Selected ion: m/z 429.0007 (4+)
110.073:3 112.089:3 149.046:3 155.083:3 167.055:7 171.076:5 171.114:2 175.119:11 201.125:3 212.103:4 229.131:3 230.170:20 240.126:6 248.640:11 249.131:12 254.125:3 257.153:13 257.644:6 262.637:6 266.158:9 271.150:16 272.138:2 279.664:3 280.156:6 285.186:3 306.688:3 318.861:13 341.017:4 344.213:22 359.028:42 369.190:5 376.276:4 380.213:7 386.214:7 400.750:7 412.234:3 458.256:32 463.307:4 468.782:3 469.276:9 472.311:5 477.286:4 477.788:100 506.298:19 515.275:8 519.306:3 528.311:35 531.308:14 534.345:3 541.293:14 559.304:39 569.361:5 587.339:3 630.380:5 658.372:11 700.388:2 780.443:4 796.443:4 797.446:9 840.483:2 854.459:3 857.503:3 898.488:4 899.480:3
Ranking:
  [TMT6plex]-NNTVTPGGK[TMT6plex]PNR	99%
PTMs: a TMT 6/10/11-plex tag on the N-terminus and a TMT 6/10/11-plex tag on K9; Theoretical neutral mass: 1711.9735 Da; Precursor mass error: +0.1 ppm; Explained intensity: 63%; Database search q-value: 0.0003; Precursor neutral mass: 1711.974 Da; Order not shown by the fragments: P6-G7, G8-K9, P10-N11
What each peak is:
- 477.79: y7²⁺
- 559.30: b3
- 528.31: y8²⁺
- 458.26: b2
- 344.21: b1
- 230.17: intact tag
- 271.15: y2-H2O
- 531.31: a3
- 541.29: b3-H2O
- 318.86: y7³⁺
- 175.12: y1
- 658.37: b4
- 469.28: y7-NH3²⁺
- 400.75: y5²⁺
- 386.21: y3
- 369.19: y3-NH3
- 569.36: int(K[TMT6plex]PN)
- 630.38: a4
- 472.31: int(GGK[TMT6plex])
- 212.10: int(PN)
- 112.09: imm(R-NH3)
- 519.31: y8-H2O²⁺
- 201.13: int(TV)
- 155.08: int(PG)
- 840.48: y6-NH3
- 272.14: y2-NH3

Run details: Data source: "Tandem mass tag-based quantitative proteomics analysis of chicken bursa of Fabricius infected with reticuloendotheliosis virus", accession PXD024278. Source organism: Gallus gallus. Sample details: strain: specific-pathogen-free chicken; material: bursa of Fabricius; fraction: 5. The digestion used trypsin. The peptide ions were fragmented by HCD; the mass spectrometer was Q Exactive Plus.